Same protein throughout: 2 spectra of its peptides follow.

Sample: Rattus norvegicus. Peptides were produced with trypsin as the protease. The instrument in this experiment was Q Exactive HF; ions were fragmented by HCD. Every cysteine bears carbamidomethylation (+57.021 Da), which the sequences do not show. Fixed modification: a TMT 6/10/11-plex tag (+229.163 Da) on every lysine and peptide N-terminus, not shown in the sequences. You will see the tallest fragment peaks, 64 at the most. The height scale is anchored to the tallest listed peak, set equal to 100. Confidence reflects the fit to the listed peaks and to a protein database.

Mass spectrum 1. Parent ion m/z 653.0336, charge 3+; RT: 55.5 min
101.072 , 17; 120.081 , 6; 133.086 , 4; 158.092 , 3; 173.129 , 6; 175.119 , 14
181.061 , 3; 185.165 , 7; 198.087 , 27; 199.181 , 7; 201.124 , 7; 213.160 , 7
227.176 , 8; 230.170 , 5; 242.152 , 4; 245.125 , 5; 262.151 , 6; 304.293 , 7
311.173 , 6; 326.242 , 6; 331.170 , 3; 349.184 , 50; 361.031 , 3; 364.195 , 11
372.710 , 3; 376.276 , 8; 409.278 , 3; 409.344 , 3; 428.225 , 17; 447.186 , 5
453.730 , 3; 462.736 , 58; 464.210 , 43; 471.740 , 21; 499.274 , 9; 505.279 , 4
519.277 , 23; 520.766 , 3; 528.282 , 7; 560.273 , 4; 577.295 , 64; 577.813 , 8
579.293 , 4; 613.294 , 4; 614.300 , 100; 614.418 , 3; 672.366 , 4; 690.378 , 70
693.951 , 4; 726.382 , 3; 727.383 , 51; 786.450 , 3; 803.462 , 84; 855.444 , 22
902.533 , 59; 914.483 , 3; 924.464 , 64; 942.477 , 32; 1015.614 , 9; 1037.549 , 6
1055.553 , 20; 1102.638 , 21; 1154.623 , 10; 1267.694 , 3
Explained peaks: 175.119 y_1 | 262.151 y_2 | 349.184 y_3 | 464.210 y_4 | 577.295 y_5 | 690.378 y_6 | 803.462 y_7 | 902.533 y_8 | 1015.614 y_9 | 1102.638 y_10 | 499.274 b_3 | 614.300 b_4 | 727.383 b_5 | 855.444 b_6 | 942.477 b_7 | 1055.553 b_8 | 1154.623 b_9 | 158.092 y_1-NH3 | 245.125 y_2-NH3 | 331.170 y_3-H2O | 447.186 y_4-NH3 | 560.273 y_5-NH3 | 672.366 y_6-H2O | 924.464 b_7-H2O | 1037.549 b_8-H2O | 914.483 a_7 | 173.129 int SL-CO | 185.165 int LV-CO | 199.181 int LL-CO | 201.124 int SL | 213.160 int LV | 227.176 int LL | 242.152 int LQ | 326.242 int LVL | 101.072 imm(Q) | 230.170 intact tag
Rank 1: GPDDLQSLVLLLDSSR
Conf.: almost certain, 99%
Close rivals: none found

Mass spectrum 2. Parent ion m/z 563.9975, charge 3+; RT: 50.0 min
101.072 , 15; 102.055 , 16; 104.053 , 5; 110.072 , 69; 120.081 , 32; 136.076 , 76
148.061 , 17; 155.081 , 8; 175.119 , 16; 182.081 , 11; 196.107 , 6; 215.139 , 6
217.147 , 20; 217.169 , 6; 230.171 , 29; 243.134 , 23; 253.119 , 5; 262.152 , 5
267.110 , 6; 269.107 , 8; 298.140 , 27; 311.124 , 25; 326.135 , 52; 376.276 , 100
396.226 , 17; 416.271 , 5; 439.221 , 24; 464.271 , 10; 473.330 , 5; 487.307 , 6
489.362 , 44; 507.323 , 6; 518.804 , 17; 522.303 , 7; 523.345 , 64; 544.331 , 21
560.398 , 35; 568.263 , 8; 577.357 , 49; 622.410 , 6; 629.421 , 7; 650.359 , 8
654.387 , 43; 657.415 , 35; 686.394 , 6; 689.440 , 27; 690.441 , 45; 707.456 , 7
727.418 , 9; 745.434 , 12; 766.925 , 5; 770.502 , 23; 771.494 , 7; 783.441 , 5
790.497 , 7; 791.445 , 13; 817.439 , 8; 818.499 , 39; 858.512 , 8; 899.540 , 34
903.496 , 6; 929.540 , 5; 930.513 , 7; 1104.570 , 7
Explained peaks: 376.276 y_1 | 523.345 y_2 | 654.387 y_3 | 791.445 y_4 | 396.226 y_4 2+ | 416.271 b_2 | 487.307 b_3 | 544.331 b_4 | 657.415 b_5 | 770.502 b_6 | 899.540 b_7 | 518.804 b_8 2+ | 629.421 a_5 | 102.055 imm(E) | 104.053 imm(M) | 110.072 imm(H) | 120.081 imm(F) | 230.171 intact tag
Rank 1: SVAGILEHMFK
Conf.: almost certain, 99%
Close rivals: none found

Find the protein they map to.
NAD(+) hydrolase SARM1 (Sarm1, D3ZUM2).

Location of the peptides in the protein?
SVAGILEHMFK (183-193), GPDDLQSLVLLLDSSR (323-338).

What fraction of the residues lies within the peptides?
27 of 724 residues (4%).